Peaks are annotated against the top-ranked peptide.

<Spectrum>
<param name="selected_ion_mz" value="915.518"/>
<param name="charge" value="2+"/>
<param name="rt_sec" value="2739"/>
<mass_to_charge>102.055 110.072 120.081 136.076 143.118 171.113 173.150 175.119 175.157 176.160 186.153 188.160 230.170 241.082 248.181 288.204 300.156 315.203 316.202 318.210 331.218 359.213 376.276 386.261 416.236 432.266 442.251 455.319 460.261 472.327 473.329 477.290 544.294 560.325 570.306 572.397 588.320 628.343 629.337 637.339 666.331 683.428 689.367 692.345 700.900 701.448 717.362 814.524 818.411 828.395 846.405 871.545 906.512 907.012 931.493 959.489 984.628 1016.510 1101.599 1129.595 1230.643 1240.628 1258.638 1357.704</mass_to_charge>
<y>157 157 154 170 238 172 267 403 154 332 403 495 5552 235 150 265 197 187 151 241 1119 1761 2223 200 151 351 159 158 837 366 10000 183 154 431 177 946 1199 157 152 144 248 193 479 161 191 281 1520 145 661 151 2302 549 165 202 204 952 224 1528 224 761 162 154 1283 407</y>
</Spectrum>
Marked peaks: 376.276 = y1 | 473.329 = y2 | 572.397 = y3 | 814.524 = y5 | 871.545 = y6 | 984.628 = y7 | 359.213 = b1 | 460.261 = b2 | 588.320 = b3 | 717.362 = b4 | 846.405 = b5 | 959.489 = b6 | 1016.510 = b7 | 1129.595 = b8 | 1258.638 = b9 | 1357.704 = b10 | 455.319 = y2-H2O | 683.428 = y4-H2O | 442.251 = b2-H2O | 570.306 = b3-H2O | 828.395 = b5-H2O | 1240.628 = b9-H2O | 331.218 = a1 | 432.266 = a2 | 560.325 = a3 | 689.367 = a4 | 818.411 = a5 | 931.493 = a6 | 1101.599 = a8 | 1230.643 = a9 | 906.512 = precursor-H2O^2+ | 907.012 = precursor-NH3^2+ | 143.118 = internal-LG-CO | 171.113 = internal-LG | 300.156 = internal-ELG | 102.055 = imm(E) | 230.170 = tag ion
Assignment: (+229.16)-ETQEELGLEVPK(+229.16)
Certainty: confident
Monoisotopic mass: 1829.0188 Da; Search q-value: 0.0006; From protein: Mitochondrial coenzyme A diphosphatase NUDT8 (Nudt8, Q9CR24); Residues: 85-96; Protein's organism: Mus musculus; Precursor neutral mass: 1829.021 Da

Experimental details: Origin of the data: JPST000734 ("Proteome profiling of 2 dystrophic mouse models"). In terms of species, the sample is from Mus musculus. Sample details: strain: C57BL/6 background; material: tibialis anterior muscle; health: mixed: healthy and Duchenne muscular dystrophy models; time: 80 weeks of age; multiplexed genotypes: wild type, mdx, mdx52 (3 mice each); fraction: IEF fraction 23. Digestion protease: trypsin. How were the spectra acquired? On Q Exactive, using HCD.